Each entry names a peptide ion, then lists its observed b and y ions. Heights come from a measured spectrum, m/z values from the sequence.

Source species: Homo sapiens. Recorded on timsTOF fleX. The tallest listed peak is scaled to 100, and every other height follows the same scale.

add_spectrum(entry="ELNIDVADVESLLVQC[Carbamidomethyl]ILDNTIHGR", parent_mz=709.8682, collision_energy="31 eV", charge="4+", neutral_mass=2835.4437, mzs=[243.134,369.199,482.283,585.288,599.803,663.833,684.356,697.374,713.367,755.393,769.909,812.401,826.451,869.967,870.420,925.485,934.488,969.489,984.023,1041.536,1077.055,1098.531,1126.589,1184.102,1185.563,1298.647], intensities=[39,54,51,67,55,58,89,30,100,66,91,57,67,81,36,81,28,10,36,50,76,20,76,51,20,25], annotation=["b2","y3","y4","b5","y10^2","y11^2","b6","y6","y12^2","b7","y13^2","y7","y14^2","y15^2","b8","y8","y16^2","b9","y17^2","y18^2","y19^2","b10","y20^2","y21^2","b11","b12"])

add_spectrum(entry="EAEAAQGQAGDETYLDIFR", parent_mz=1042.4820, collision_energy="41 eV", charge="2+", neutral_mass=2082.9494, mzs=[322.187,401.167,435.271,472.204,550.298,600.262,657.284,663.382,785.342,826.446,856.380,927.493,1028.428,1228.584,1258.518,1299.622,1421.582,1534.666,1612.760], intensities=[39,69,94,85,94,100,29,92,75,59,99,63,30,55,67,79,61,80,21], annotation=["y2","b4","y3","b5","y4","b6","b7","y5","b8","y6","b9","y7","b11","y10","b13","y11","b14","b15","y14"])

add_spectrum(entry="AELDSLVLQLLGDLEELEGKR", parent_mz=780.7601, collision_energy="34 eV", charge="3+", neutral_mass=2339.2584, mzs=[429.198,516.230,573.293,728.383,750.407,806.949,841.467,856.483,913.025,956.541,973.531,1014.055,1070.597,1145.580], intensities=[76,91,100,24,73,95,24,88,66,11,55,44,68,14], annotation=["b4","b5","y10^2","b7","y13^2","y14^2","b8","y15^2","y16^2","y17^2","y8","y18^2","y19^2","y10"])

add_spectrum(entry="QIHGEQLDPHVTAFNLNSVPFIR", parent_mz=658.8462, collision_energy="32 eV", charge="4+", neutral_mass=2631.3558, mzs=[218.139,532.324,565.273,631.393,718.425,832.468,844.413,900.955,921.442,1001.492,1034.552,1254.623], intensities=[37,100,24,13,35,32,48,52,32,32,20,45], annotation=["y3^2","y4","b5","y5","y6","y7","b15^2","b16^2","b8","b18^2","y18^2","b11"])

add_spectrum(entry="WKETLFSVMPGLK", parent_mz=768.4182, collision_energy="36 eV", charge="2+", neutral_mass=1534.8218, mzs=[315.182,317.218,414.271,444.224,545.272,545.312,644.380,658.356,731.412,805.424,878.480,892.456,991.525,991.565,1092.612,1122.565,1219.618,1221.655,1349.750], intensities=[52,29,63,70,43,29,16,80,100,35,62,6,33,29,49,53,16,92,29], annotation=["b2","y3","y4","b3","b4","y5","y6","b5","y7","b6","y8","b7","b8","y9","y10","b9","b10","y11","y12"])

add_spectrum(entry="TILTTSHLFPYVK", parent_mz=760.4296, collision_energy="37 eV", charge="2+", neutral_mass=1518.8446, mzs=[328.223,409.245,429.271,506.297,617.350,653.366,754.409,766.450,867.493,903.509,990.541,1014.562,1091.588,1192.636,1274.678,1305.720], intensities=[73,27,59,45,96,79,28,64,92,100,48,63,11,48,73,83], annotation=["b3","y3","b4","y4","b6","y5","b7","y6","b8","y7","y8","b9","y9","y10","b11","y11"])

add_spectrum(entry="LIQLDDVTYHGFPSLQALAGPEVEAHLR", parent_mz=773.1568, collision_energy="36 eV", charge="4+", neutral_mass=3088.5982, mzs=[355.234,427.230,468.318,475.756,504.267,539.786,596.328,625.342,628.320,695.875,698.372,701.854,724.410,752.418,797.440,844.460,853.453,914.467,949.986,950.505,1006.528,1007.527,1042.047,1078.564,1096.566,1191.648,1262.685,1402.700], intensities=[53,23,31,41,59,91,74,49,39,79,68,71,40,19,41,37,42,100,61,32,53,18,45,42,50,47,21,41], annotation=["b3","y7^2","b4","y8^2","y9^2","y10^2","y11^2","y5","b11^2","y13^2","b6","b12^2","y6","y14^2","b7","y16^2","y7","b16^2","b17^2","y8","b18^2","y9","b19^2","y10","y20^2","y11","y12","b12"])

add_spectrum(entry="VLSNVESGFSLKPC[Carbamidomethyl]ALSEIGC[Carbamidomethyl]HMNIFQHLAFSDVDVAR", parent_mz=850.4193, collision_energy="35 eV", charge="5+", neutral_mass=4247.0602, mzs=[300.192,414.235,513.303,559.320,642.346,674.347,729.378,761.379,895.461,908.447,959.983,979.484,1080.509,1133.584], intensities=[92,38,54,73,72,100,56,60,29,69,82,76,45,48], annotation=["b3","b4","b5","y5","b6","y6","b7","y7","b17^2","y8","b18^2","y9","y18^2","b11"])

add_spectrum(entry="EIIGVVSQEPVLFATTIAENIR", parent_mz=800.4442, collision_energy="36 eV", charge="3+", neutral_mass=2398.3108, mzs=[243.134,288.203,356.218,402.246,413.239,459.256,512.308,531.289,568.309,602.326,611.376,624.851,698.408,715.410,722.912,787.433,816.457,826.467,851.462,894.978,917.505,944.512,955.509,988.542,1022.557,1052.562,1079.099,1135.611,1135.641,1151.631,1264.715,1347.763,1444.816,1482.820], intensities=[22,3,21,11,32,16,81,32,24,25,35,18,27,100,17,18,62,23,25,28,54,22,40,47,28,14,17,39,17,23,20,3,8,3], annotation=["b2","y2","b3","y3","b4","y8^2","b5","y4","y10^2","y5","b6","y11^2","b7","y6","y13^2","y14^2","y7","b8","y15^2","y16^2","y8","y17^2","b9","y9","y19^2","b10","y20^2","y10","y21^2","b11","b12","y12","y13","b14"])